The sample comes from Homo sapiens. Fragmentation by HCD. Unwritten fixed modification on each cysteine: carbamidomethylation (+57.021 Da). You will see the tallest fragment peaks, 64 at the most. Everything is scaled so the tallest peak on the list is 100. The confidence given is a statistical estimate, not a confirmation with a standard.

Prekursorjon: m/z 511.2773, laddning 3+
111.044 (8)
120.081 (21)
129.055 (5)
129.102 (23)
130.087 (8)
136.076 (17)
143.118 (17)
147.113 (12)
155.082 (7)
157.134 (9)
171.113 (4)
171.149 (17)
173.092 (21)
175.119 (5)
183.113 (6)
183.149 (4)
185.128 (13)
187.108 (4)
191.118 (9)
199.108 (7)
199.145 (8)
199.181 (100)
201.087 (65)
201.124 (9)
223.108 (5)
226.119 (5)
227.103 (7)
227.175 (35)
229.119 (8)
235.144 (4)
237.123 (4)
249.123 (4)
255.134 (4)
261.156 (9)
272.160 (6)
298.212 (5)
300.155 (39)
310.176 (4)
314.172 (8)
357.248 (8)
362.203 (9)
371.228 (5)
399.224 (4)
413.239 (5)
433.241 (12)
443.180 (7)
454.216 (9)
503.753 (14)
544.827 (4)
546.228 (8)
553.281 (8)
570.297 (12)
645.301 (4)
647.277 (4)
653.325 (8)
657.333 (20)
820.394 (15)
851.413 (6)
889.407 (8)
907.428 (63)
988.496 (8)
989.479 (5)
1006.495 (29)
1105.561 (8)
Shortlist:
1. ILAEVVSYSHATNK - very strong
Chemical formula: C68H110N18O22
Precursor error: +3.8 ppm
Matched intensity: 77%
Organism: Homo sapiens
Neutral mass: 1530.810 Da
Residues whose order the peaks leave open: none
Assignments:
y1: 147.11
y2: 261.16
y3: 362.20
y4: 433.24
y5: 570.30
y6: 657.33
y7: 820.39
y8: 907.43
y8^2: 454.22
y9: 1006.50
y9^2: 503.75
y10: 1105.56
y10^2: 553.28
y12^2: 653.33
b2: 227.18
b3: 298.21
y1-18: 129.10
y1-17: 130.09
y3-17^2: 173.09
y8-18: 889.41
a2: 199.18
int. LA-28: 157.13
int. VV-28: 171.15
int. LA: 185.13
int. VS: 187.11
int. VV: 199.15
int. AE: 201.09
int. EV-28: 201.12
int. EV: 229.12
int. AEV: 300.16
int. LAE: 314.17
int. AEVV: 399.22
int. LAEV: 413.24
imm Y: 136.08